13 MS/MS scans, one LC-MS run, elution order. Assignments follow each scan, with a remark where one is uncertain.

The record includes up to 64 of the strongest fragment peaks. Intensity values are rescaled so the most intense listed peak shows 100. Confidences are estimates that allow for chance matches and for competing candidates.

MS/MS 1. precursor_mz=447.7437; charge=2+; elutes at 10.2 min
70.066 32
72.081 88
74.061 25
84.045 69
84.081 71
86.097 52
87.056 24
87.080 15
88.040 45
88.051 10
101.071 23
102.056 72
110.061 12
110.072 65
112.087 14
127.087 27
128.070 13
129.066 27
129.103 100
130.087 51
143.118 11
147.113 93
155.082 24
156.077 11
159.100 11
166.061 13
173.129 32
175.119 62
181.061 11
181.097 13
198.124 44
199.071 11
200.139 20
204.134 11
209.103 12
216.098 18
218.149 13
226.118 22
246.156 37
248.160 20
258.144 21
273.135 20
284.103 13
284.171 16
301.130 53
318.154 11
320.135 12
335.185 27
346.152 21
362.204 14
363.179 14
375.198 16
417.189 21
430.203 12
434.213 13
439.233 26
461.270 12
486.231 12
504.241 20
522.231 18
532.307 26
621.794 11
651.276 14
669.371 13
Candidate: (+26.02)-QAHAVNTK (very likely, 85%) or something else (long shot, 15%)
PTMs: an acetaldehyde adduct on the N-terminus | Explained intensity: 54%
Assignments: 147.113 -> y1; 248.160 -> y2; 362.204 -> y3; 461.270 -> y4; 532.307 -> y5; 669.371 -> y6; 335.185 -> y6^2+; 155.082 -> b1; 226.118 -> b2; 363.179 -> b3; 434.213 -> b4; 129.103 -> y1-H2O; 130.087 -> y1-NH3; 346.152 -> b3-NH3; 417.189 -> b4-NH3; 258.144 -> b5-H2O^2+; 127.087 -> a1; 198.124 -> a2; 439.233 -> prec-NH3^2+; 72.081 -> imm(V); 74.061 -> imm(T); 84.045 -> imm(Q-NH3); 84.081 -> imm(K-NH3); 87.056 -> imm(N); 101.071 -> imm(Q); 110.072 -> imm(H)

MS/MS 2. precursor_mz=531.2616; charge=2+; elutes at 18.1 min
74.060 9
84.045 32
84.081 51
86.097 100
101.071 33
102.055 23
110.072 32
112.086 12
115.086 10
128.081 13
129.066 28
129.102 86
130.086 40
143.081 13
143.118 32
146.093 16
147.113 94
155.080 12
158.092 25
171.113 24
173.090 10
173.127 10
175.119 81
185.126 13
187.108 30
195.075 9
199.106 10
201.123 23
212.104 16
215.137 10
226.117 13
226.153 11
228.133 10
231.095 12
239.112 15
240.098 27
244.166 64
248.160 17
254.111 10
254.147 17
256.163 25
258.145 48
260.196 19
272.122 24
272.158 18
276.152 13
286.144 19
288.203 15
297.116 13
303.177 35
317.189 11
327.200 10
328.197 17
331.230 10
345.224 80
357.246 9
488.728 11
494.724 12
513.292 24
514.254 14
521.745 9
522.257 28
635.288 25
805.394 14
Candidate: QQGITEEEK (likely, 80%) or something else (long shot, 20%)
Assignments: 147.113 -> y1; 276.152 -> y2; 635.288 -> y5; 805.394 -> y7; 129.102 -> y1-H2O; 130.086 -> y1-NH3; 258.145 -> y2-H2O; 239.112 -> b2-H2O; 240.098 -> b2-NH3; 297.116 -> b3-NH3; 101.071 -> a1; 522.257 -> prec-H2O^2+; 272.158 -> internal-GIT; 74.060 -> imm(T); 84.045 -> imm(E-H2O); 84.081 -> imm(K-NH3); 86.097 -> imm(L/I); 102.055 -> imm(E)

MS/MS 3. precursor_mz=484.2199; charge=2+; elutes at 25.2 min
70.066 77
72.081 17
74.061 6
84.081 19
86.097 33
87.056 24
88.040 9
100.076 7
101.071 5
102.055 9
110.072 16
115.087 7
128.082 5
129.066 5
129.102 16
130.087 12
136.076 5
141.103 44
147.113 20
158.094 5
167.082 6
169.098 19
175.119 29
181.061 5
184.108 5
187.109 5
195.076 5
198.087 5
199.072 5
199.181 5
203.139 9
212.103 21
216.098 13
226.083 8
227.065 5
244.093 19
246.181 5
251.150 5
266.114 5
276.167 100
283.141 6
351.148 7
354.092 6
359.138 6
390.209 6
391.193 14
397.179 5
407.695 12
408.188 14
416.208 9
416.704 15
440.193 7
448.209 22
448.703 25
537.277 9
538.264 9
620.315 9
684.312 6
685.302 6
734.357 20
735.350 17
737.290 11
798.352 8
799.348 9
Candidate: APNM(+15.99)FN(+0.98)TR (near certain, 98%)
PTMs: oxidation on M4 and deamidation on N6 | Explained intensity: 51%
Assignments: 175.119 -> y1; 276.167 -> y2; 391.193 -> y3; 538.264 -> y4; 685.302 -> y5; 799.348 -> y6; 448.703 -> y7^2+; 169.098 -> b2; 283.141 -> b3; 158.094 -> y1-NH3; 735.350 -> y6-CH4SO; 416.704 -> y7-CH4SO^2+; 440.193 -> y7-NH3^2+; 266.114 -> b3-NH3; 141.103 -> a2; 184.108 -> internal-PN-CO; 212.103 -> internal-PN; 359.138 -> internal-PNM(+15.99); 70.066 -> imm(P); 74.061 -> imm(T); 87.056 -> imm(N)

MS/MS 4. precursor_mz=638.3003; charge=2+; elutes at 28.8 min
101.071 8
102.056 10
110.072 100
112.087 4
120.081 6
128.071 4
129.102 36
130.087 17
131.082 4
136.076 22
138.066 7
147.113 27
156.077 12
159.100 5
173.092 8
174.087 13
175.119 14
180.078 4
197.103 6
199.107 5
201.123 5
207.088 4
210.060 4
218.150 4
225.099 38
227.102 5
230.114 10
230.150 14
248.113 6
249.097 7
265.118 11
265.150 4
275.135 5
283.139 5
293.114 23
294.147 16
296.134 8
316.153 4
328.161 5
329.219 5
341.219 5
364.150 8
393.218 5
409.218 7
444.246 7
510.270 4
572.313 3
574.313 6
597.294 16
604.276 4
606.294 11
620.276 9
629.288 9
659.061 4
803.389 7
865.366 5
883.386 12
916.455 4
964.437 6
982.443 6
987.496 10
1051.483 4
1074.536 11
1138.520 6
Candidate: HSALTEEDVM(+15.99)K (near certain, 99%)
PTMs: oxidation on M10 | Explained intensity: 57%
Assignments: 147.113 -> y1; 294.147 -> y2; 393.218 -> y3; 1051.483 -> y9; 1138.520 -> y10; 225.099 -> b2; 296.134 -> b3; 409.218 -> b4; 510.270 -> b5; 883.386 -> b8; 982.443 -> b9; 129.102 -> y1-H2O; 130.087 -> y1-NH3; 230.150 -> y2-CH4SO; 329.219 -> y3-CH4SO; 444.246 -> y4-CH4SO; 916.455 -> y8-CH4SO; 987.496 -> y9-CH4SO; 207.088 -> b2-H2O; 865.366 -> b8-H2O; 964.437 -> b9-H2O; 197.103 -> a2; 606.294 -> prec-CH4SO^2+; 629.288 -> prec-H2O^2+; 102.056 -> imm(E); 110.072 -> imm(H)

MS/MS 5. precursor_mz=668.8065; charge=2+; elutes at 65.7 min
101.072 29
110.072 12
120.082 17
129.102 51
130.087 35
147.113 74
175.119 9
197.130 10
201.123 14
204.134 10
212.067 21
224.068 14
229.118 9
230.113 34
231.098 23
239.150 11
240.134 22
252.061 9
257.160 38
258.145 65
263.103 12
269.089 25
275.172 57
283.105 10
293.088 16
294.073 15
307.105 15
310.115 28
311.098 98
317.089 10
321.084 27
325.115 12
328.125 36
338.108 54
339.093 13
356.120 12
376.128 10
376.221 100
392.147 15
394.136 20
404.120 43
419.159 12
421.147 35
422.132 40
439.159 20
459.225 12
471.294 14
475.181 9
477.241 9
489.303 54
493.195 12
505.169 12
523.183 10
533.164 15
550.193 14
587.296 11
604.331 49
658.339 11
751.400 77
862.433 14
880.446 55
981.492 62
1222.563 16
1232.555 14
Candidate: N(-17.03)NGSTEFDLTQK (toss-up, 40%) or NN(-17.03)GSTEFDLTQK (long shot, 35%) or something else (long shot, 25%)
These differ only in where the modification sits.
Assignments under the best match: 147.113 -> y1; 275.172 -> y2; 376.221 -> y3; 489.303 -> y4; 604.331 -> y5; 751.400 -> y6; 880.446 -> y7; 981.492 -> y8; 212.067 -> b2; 269.089 -> b3; 356.120 -> b4; 129.102 -> y1-H2O; 130.087 -> y1-NH3; 257.160 -> y2-H2O; 258.145 -> y2-NH3; 471.294 -> y4-H2O; 862.433 -> y7-H2O; 1222.563 -> y11-NH3; 252.061 -> b3-NH3; 338.108 -> b4-H2O; 339.093 -> b4-NH3; 439.159 -> b5-H2O; 328.125 -> a4; 201.123 -> internal-DL-CO; 229.118 -> internal-DL; 230.113 -> internal-TQ; 231.098 -> internal-TE; 263.103 -> internal-FD; 392.147 -> internal-EFD; 493.195 -> internal-TEFD; 101.072 -> imm(Q); 120.082 -> imm(F)

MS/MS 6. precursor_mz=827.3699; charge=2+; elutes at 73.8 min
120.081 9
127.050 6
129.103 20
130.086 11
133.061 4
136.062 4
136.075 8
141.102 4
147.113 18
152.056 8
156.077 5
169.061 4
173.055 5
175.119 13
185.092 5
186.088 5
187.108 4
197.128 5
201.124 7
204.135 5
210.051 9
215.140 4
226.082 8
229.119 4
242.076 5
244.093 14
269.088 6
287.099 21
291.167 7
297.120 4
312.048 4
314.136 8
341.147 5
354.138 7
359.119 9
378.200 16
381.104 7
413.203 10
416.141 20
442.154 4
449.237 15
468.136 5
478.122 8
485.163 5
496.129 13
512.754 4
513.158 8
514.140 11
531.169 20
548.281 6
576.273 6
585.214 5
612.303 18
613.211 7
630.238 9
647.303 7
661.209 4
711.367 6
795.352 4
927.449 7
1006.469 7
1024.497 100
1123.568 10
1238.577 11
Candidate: N(+0.98)GNEDVPSEVYASSGK (very likely, 90%) or NGN(+0.98)EDVPSEVYASSGK (long shot, 5%)
These differ only in where the modification sits.
PTMs: deamidation on N1 | Explained intensity: 70%
Assignments under the best match: 147.113 -> y1; 204.135 -> y2; 291.167 -> y3; 378.200 -> y4; 449.237 -> y5; 612.303 -> y6; 711.367 -> y7; 927.449 -> y9; 1024.497 -> y10; 512.754 -> y10^2+; 1123.568 -> y11; 173.055 -> b2; 287.099 -> b3; 416.141 -> b4; 531.169 -> b5; 630.238 -> b6; 129.103 -> y1-H2O; 130.086 -> y1-NH3; 187.108 -> y2-NH3; 269.088 -> b3-H2O; 513.158 -> b5-H2O; 514.140 -> b5-NH3; 613.211 -> b6-NH3; 185.092 -> internal-PS; 197.128 -> internal-VP; 201.124 -> internal-EV-CO; 226.082 -> internal-NE-H2O; 229.119 -> internal-EV; 244.093 -> internal-NE; 314.136 -> internal-PSE; 359.119 -> internal-NED; 413.203 -> internal-VPSE; 647.303 -> internal-PSEVYA; 136.075 -> imm(Y)

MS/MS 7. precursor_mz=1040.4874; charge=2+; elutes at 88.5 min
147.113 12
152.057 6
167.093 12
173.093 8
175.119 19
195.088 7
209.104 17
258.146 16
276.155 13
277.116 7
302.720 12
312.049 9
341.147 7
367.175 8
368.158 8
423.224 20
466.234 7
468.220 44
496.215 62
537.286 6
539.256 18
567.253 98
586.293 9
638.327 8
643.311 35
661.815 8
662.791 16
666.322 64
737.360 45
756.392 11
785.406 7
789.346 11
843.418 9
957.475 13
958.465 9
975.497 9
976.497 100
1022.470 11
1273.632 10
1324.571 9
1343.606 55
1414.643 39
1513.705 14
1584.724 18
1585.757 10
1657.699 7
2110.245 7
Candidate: no reliable match

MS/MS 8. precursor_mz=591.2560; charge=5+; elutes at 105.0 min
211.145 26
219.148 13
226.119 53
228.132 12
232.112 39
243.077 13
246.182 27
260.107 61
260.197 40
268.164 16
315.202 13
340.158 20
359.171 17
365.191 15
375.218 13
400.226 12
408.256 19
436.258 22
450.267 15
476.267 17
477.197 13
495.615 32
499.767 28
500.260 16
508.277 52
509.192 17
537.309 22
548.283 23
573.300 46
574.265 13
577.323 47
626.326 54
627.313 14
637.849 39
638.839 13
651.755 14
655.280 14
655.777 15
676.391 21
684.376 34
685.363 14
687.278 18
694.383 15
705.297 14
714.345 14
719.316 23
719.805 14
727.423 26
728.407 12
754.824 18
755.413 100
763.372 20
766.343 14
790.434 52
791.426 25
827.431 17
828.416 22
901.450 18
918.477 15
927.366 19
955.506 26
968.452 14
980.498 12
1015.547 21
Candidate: VC(+57.02)VFGDQHHLDEAAAGDIPSM(+15.99)SADDLK with a calcium ion in place of two protons (+37.947 Da); the site is not settled (long shot, 35%) or something else (likely, 65%)
Assignments: 260.197 -> y2; 375.218 -> y3; 509.192 -> y9^2+; 651.755 -> y12^2+; 687.278 -> y13^2+; 260.107 -> b2; 359.171 -> b3; 719.316 -> b12^2+; 754.824 -> b13^2+; 968.452 -> b18^2+; 477.197 -> y9-CH4SO^2+; 655.280 -> y13-CH4SO^2+; 232.112 -> a2; 655.777 -> y13-CH4SO^2+ iso1

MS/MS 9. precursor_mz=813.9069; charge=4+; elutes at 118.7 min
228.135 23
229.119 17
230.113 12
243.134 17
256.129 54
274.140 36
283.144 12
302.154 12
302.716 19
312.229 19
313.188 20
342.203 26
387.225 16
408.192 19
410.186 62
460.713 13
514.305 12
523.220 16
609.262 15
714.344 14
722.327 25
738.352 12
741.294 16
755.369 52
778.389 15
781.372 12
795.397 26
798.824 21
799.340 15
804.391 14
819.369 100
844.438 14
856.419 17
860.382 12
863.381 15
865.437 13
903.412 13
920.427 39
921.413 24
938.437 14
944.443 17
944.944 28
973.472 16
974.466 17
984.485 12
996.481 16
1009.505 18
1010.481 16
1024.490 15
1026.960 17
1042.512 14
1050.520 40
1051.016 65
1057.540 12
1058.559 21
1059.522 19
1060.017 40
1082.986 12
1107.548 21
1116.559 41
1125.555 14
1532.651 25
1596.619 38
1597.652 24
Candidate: LVVMAVSEHIENAGVHSGDATLVTPAQDM(+15.99)NK picked at isotope +3 (very likely, 85%) or LVVMAVSEHIEN(+0.98)AGVHSGDATLVTPAQDM(+15.99)NK picked at isotope +2 (long shot, 5%)
The 1 Da shift has two readings: isotope or deamidation.
PTMs: oxidation on M29 | Explained intensity: 40%
Assignments under the best match: 408.192 -> y3; 523.220 -> y4; 819.369 -> y7; 410.186 -> y7^2+; 920.427 -> y8; 460.713 -> y8^2+; 312.229 -> b3; 514.305 -> b5; 973.472 -> b19^2+; 1059.522 -> b21^2+; 755.369 -> y7-CH4SO; 856.419 -> y8-CH4SO; 1050.520 -> b21-H2O^2+; 1051.016 -> b21-NH3^2+; 1107.548 -> b22-NH3^2+; 228.135 -> internal-AGV; 302.154 -> internal-VMA; 1060.017 -> b21^2+ iso1

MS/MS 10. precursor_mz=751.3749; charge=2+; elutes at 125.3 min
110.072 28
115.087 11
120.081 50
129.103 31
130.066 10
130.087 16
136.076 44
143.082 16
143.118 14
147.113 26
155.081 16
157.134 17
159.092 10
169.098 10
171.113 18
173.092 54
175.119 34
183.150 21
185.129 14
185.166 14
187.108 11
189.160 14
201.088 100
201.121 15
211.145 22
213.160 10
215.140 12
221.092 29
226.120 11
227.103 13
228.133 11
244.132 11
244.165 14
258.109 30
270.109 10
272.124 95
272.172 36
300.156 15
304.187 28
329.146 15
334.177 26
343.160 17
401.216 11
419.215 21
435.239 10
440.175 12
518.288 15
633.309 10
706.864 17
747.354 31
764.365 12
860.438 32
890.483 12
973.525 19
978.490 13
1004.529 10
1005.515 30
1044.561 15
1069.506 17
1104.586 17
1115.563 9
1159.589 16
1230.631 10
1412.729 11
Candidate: YGIVN(+0.98)QDYIM(+15.99)LR (long shot, 30%) or YGIVNQ(+0.98)DYIM(+15.99)LR (long shot, 5%) or something else (likely, 65%)
These differ only in where the modification sits.
Assignments under the best match: 175.119 -> y1; 435.239 -> y3; 1069.506 -> y8; 221.092 -> b2; 334.177 -> b3; 136.076 -> imm(Y)

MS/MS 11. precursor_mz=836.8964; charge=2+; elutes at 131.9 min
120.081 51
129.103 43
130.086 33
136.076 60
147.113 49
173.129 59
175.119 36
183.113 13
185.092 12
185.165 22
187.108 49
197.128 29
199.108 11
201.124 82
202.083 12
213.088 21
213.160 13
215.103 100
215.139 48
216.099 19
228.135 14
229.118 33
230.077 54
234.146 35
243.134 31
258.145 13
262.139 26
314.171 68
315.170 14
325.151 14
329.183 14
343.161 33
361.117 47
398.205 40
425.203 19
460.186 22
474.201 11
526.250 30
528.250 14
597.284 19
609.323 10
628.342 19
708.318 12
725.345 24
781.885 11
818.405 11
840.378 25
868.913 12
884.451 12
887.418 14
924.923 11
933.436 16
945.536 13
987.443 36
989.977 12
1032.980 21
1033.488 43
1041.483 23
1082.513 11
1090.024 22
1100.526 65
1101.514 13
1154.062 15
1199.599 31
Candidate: LN(+0.98)NMVLFDQATYDK (likely, 75%) or LNN(+0.98)MVLFDQATYDK (long shot, 25%)
These differ only in where the modification sits.
Assignments under the best match: 147.113 -> y1; 262.139 -> y2; 425.203 -> y3; 526.250 -> y4; 597.284 -> y5; 725.345 -> y6; 840.378 -> y7; 987.443 -> y8; 1100.526 -> y9; 1199.599 -> y10; 229.118 -> b2; 343.161 -> b3; 474.201 -> b4; 129.103 -> y1-H2O; 130.086 -> y1-NH3; 708.318 -> y6-NH3; 1082.513 -> y9-H2O; 325.151 -> b3-H2O; 201.124 -> a2; 315.170 -> a3; 361.117 -> internal-N(+0.98)NM; 460.186 -> internal-N(+0.98)NMV; 120.081 -> imm(F); 136.076 -> imm(Y)

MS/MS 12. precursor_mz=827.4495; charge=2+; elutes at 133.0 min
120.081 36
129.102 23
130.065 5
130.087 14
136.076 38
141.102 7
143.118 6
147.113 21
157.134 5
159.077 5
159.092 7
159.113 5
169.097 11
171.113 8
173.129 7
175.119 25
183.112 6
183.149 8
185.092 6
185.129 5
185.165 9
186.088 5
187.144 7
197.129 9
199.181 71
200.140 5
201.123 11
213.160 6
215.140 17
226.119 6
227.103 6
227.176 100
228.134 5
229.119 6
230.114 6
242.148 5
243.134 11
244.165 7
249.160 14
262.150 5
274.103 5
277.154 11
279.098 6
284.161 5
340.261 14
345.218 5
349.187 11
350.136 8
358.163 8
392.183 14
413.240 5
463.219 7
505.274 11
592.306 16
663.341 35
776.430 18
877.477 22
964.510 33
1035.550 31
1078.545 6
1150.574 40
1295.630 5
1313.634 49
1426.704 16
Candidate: SLPVHNKTSGEVLGSK picked at isotope +1 (long shot, 30%) or something else (likely, 70%)
Assignments: 147.113 -> y1; 201.123 -> b2; 776.430 -> b7; 877.477 -> b8; 964.510 -> b9; 1150.574 -> b11; 129.102 -> y1-H2O; 130.087 -> y1-NH3; 183.112 -> b2-H2O; 173.129 -> a2

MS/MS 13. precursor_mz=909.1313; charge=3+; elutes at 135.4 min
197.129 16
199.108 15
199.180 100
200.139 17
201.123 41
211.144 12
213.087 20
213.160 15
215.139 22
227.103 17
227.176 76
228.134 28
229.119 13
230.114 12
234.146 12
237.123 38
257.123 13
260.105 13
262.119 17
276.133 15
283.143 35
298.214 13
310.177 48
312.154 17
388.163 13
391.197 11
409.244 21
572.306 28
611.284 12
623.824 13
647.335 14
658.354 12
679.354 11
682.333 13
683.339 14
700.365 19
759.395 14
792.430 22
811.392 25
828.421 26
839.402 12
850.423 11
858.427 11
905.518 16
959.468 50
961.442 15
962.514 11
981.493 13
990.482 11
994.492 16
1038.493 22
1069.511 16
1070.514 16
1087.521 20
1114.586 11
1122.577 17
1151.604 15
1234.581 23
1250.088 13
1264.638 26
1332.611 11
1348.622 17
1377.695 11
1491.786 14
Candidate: LLATQAH(+57.02)LGSTNLNFQMQQYVYK (likely, 70%) or something else (long shot, 30%)
Assignments: 310.177 -> y2; 409.244 -> y3; 572.306 -> y4; 700.365 -> y5; 828.421 -> y6; 959.468 -> y7; 1087.521 -> y8; 1234.581 -> y9; 1348.622 -> y10; 1250.088 -> y21^2+; 227.176 -> b2; 298.214 -> b3; 792.430 -> b7; 905.518 -> b8; 1491.786 -> b14; 683.339 -> y5-NH3; 811.392 -> y6-NH3; 1070.514 -> y8-NH3; 623.824 -> b12-H2O^2+; 199.180 -> a2; 200.139 -> internal-NL-CO; 228.134 -> internal-NL; 230.114 -> internal-TQ; 257.123 -> internal-QQ; 260.105 -> internal-QM; 262.119 -> internal-NF; 276.133 -> internal-FQ; 388.163 -> internal-QMQ; 391.197 -> internal-QYV

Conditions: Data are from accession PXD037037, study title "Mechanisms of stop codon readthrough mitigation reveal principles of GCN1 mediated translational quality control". The study's record names Caenorhabditis elegans and Homo sapiens. Digested with trypsin. The mass spectrometer used was Q Exactive HF, with HCD as the fragmentation method.